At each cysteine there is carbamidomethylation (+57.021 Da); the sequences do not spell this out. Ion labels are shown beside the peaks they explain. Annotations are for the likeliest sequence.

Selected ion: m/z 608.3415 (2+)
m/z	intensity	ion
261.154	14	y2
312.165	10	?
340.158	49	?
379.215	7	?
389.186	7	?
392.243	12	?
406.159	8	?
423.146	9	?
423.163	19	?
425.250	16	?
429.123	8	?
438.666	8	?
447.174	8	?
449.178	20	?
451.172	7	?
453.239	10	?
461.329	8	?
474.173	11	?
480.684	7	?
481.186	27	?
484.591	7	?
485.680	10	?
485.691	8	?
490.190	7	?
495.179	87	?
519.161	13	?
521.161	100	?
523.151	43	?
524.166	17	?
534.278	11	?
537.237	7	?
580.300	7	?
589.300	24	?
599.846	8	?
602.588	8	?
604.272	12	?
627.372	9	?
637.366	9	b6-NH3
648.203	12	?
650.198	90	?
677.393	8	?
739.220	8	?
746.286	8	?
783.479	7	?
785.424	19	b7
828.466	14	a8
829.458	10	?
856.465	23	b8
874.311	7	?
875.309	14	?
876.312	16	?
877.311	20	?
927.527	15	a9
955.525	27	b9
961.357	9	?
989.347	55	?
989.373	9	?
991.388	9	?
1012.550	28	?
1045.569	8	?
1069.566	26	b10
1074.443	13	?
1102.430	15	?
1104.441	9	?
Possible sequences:
1) GVVELRMAVNK	0.35
Precursor neutral mass: 1214.668 Da

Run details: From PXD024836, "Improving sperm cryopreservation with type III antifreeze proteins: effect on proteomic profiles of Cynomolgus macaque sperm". Sample details: organism: Macaca fascicularis; material: sperm. Proteolysis: trypsin. The instrument in this experiment was timsTOF Pro.